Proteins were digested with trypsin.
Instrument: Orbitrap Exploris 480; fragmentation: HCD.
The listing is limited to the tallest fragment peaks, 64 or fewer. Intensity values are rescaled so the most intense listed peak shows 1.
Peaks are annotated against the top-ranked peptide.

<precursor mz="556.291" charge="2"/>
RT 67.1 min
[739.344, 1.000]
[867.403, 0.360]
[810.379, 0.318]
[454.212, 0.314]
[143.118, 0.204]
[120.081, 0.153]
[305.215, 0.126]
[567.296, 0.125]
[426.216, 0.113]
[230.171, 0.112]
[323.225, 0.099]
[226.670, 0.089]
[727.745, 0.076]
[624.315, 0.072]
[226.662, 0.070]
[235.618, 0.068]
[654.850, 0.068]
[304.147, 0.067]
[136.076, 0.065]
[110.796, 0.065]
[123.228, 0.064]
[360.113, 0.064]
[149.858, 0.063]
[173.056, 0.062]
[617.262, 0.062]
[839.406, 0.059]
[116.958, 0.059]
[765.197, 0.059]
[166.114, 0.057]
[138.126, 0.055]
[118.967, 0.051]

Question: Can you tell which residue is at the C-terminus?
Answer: Leucine or isoleucine [L/I].

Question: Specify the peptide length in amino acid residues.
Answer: It contains 7 residues.

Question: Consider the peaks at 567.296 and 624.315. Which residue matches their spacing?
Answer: The spacing of 57.019 matches glycine (G), whose residue mass is 57.021.

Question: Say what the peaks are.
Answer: {"b1": 454.212, "b2": 567.296, "b3": 624.315, "b5": 867.403, "a1": 426.216, "a5": 839.406, "whole tag": 305.215}

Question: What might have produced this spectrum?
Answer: {"(tmtpro)-C(mmts)LGENIL": "highly likely"}

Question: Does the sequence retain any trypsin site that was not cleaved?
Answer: None were missed.

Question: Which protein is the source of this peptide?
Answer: Kinesin-like protein KIF13B (KIF13B, Q9NQT8), residues 82 to 88.

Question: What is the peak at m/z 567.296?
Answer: m/z 567.296: b2, the first 2 residues (CL), charge 1+.

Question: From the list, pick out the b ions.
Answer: b1, b2, b3 and b5.